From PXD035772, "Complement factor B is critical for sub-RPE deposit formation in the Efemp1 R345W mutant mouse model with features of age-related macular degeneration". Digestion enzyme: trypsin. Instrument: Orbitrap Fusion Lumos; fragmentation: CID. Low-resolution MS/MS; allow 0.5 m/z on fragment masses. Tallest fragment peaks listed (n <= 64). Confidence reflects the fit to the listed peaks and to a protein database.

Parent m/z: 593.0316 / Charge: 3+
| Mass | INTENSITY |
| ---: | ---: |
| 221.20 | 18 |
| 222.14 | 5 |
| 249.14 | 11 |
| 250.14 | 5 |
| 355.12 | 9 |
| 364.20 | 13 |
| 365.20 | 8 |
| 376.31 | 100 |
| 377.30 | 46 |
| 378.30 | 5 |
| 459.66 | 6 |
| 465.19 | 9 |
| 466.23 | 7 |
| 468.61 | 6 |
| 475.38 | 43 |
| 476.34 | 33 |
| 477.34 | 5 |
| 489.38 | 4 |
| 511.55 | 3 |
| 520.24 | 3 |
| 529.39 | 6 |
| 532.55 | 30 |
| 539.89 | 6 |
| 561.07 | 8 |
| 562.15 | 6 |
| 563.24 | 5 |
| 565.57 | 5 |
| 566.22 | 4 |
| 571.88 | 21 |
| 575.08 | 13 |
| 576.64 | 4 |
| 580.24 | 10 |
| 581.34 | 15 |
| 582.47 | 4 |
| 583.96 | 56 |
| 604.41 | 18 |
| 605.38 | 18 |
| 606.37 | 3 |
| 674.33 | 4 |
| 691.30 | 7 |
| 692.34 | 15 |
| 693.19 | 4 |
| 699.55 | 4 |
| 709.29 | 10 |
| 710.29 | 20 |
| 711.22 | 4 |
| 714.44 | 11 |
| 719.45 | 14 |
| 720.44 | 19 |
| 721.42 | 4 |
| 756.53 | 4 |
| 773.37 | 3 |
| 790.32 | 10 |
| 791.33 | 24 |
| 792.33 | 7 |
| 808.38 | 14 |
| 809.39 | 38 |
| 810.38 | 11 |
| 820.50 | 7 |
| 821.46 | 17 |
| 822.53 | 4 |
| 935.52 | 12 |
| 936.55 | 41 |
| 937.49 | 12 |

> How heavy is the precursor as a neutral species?
Result 1776.073 Da; calc: (m/z − 1.00728) × 3.

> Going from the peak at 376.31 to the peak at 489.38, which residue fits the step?
Spacing 113.07 -> leucine or isoleucine (L/I), residue mass 113.08.

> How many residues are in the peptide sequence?
12 residues long.

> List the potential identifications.
(+229.16)-VM(+15.99)HTPPLGPILK(+229.16) (fairly confident, 95%)

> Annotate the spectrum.
376.31 (y1); 489.38 (y2); 511.55 (b7++); 532.55 (y8++); 539.89 (b8++); 699.55 (y4); 714.44 (b4); 756.53 (y5)

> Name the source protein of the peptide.
Equilibrative nucleoside transporter 3 (Slc29a3, Q99P65), residues 292 to 303.